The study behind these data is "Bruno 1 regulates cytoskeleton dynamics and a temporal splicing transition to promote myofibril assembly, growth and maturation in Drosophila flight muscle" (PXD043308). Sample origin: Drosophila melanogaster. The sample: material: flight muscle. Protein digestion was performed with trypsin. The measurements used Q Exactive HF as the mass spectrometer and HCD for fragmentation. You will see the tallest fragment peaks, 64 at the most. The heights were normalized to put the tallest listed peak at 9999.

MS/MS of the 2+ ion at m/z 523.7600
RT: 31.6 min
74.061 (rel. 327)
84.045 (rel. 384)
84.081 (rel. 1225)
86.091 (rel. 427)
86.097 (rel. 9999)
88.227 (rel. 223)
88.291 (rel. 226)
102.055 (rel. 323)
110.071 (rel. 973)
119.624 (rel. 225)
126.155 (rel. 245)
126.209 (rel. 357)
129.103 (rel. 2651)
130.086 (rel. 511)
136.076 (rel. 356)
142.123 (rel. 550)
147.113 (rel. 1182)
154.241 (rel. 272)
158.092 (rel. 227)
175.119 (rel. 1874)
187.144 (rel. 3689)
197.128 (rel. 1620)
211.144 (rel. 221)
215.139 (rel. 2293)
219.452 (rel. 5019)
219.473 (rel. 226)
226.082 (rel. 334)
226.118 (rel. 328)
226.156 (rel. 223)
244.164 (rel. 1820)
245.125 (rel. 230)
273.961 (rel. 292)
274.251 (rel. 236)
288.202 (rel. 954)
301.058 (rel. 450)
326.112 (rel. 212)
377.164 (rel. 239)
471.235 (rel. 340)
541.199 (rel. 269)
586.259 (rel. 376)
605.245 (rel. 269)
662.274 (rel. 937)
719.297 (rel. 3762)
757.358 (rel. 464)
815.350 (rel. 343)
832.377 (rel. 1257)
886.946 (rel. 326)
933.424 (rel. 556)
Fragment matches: y3 +KDD (377.164), y6 +GGN (605.245), y7 +G (662.274), y8 +G (719.297), y9 +I (832.377), y10 +T (933.424), b2 +IT (215.139), y9-NH3 (815.350), b2-H2O (197.128), a2 (187.144), Imm-T (74.061), Imm-K-NH3 (84.081), Imm-L/I (86.097)
Proposed peptide: ITIGGGGNKDD - 99%
Modified residues: none
Monoisotopic mass: 1045.5040 Da
Error: +1.4 ppm
Intensity explained: 53%
Bond coverage: 6 of 10
Organism: Drosophila melanogaster